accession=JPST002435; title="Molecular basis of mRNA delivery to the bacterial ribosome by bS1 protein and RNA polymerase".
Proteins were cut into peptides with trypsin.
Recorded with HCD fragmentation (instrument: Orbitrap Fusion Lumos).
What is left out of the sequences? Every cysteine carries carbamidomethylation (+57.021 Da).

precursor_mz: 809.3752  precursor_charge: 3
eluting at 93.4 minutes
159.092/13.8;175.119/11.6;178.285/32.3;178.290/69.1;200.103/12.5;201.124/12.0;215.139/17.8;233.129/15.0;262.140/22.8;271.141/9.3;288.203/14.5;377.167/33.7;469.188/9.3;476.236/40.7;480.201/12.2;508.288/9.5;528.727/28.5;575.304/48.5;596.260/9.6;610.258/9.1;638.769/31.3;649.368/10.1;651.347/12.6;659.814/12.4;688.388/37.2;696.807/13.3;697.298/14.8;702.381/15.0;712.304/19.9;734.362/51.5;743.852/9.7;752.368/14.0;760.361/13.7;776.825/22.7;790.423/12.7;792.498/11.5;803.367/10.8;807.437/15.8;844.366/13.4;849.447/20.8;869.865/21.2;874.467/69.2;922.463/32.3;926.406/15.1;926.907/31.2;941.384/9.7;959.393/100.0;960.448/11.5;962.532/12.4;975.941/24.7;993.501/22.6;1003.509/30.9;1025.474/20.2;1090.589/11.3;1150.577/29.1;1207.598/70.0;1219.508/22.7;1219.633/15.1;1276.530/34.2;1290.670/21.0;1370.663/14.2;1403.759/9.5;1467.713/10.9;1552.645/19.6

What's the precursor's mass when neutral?
Evaluating 3 × (m/z − 1.00728) gives 2425.104 Da.

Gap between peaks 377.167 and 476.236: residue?
The peaks are 99.069 apart, matching valine (V) with residue mass 99.068.

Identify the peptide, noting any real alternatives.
{"AMHELDFDPYGFEWLVVDDK": 0.99}

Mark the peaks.
- 959.39: b8
- 1207.60: y10
- 874.47: y7
- 734.36: y12(2+)
- 575.30: y5
- 476.24: y4
- 688.39: y6
- 1276.53: b11
- 377.17: y3
- 638.77: b11(2+)
- 926.91: b15(2+) isotope
- 1003.51: y8
- 1150.58: y9
- 528.73: b9(2+)
- 975.94: b16(2+)
- 262.14: y2
- 776.83: b13(2+)
- 1219.51: b10
- 869.87: b14(2+)
- 1025.47: b17(2+)
- 712.30: b12(2+)
- 1552.65: b13
- 926.41: b15(2+)
- 697.30: b6
- 1370.66: y11
- 159.09: immonium W
- 844.37: b7
- 480.20: b8(2+)
- 1467.71: y12
- 803.37: precursor-H2O(3+)
- 941.38: b8-H2O
- 469.19: b4
- 610.26: b10(2+)

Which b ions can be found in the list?
b4, b6, b7, b8, b9, b10, b11, b12, b13, b14, b15, b16 and b17.

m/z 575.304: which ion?
What appears at m/z 575.304 is y5, namely the last 5 residues (VVDDK), charge 1+.

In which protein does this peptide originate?
1,4-alpha-glucan branching enzyme GlgB (glgB, Q8X6X6), residues 615 to 634.

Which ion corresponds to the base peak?
Peak at m/z 959.393, assigned b8: the first 8 residues (AMHELDFD), charge 1+.